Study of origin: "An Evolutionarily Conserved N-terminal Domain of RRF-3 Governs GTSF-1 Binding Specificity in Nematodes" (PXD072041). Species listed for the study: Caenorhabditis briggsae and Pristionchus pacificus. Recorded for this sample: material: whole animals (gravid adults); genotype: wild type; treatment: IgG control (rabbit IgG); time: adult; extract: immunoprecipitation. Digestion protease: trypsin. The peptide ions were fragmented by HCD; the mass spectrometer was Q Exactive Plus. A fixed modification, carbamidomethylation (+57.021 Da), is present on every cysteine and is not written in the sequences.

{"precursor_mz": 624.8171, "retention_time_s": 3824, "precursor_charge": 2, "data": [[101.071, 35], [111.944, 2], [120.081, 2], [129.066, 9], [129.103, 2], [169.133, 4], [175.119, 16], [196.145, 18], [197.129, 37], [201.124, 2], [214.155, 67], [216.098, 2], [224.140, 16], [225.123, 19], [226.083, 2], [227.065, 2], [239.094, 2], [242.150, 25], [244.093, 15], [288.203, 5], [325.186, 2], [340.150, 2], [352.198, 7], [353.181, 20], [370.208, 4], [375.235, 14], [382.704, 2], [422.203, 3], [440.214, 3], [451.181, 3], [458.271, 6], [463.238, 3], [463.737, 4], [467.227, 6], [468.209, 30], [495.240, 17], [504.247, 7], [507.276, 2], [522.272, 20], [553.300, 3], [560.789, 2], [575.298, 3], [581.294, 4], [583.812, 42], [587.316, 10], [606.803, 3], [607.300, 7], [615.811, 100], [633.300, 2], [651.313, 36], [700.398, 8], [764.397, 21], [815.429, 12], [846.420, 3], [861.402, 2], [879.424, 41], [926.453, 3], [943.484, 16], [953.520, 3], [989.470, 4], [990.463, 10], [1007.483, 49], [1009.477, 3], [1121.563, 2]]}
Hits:
1. QIQDLEM[Oxidation]SLR | high, 99%
Modifications: oxidation on M7 | Elemental formula: C51H89N15O19S | Error: +1.3 ppm | Matched intensity: 79% | Bonds covered: 9 of 9 | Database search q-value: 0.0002 | Precursor neutral mass: 1247.620 Da | Order not shown by the fragments: none
Ions assigned: 175.119 = y1 +R, 288.203 = y2 +L, 375.235 = y3 +S, 522.272 = y4 +M[Oxidation], 651.313 = y5 +E, 764.397 = y6 +L, 382.704 = y6++, 879.424 = y7 +D, 440.214 = y7++, 1007.483 = y8 +Q, 504.247 = y8++, 560.789 = y9++ +I, 242.150 = b2 +QI, 370.208 = b3 +Q, 458.271 = y4-CH4SO, 587.316 = y5-CH4SO, 633.300 = y5-H2O, 700.398 = y6-CH4SO, 815.429 = y7-CH4SO, 943.484 = y8-CH4SO, 989.470 = y8-H2O, 990.463 = y8-NH3, 495.240 = y8-H2O++, 224.140 = b2-H2O, 225.123 = b2-NH3, 352.198 = b3-H2O, 353.181 = b3-NH3, 467.227 = b4-H2O, 468.209 = b4-NH3, 581.294 = b5-NH3, 101.071 = a1, 214.155 = a2, 615.811 = precursor-H2O++, 201.124 = int SL, 216.098 = int QD-CO, 244.093 = int QD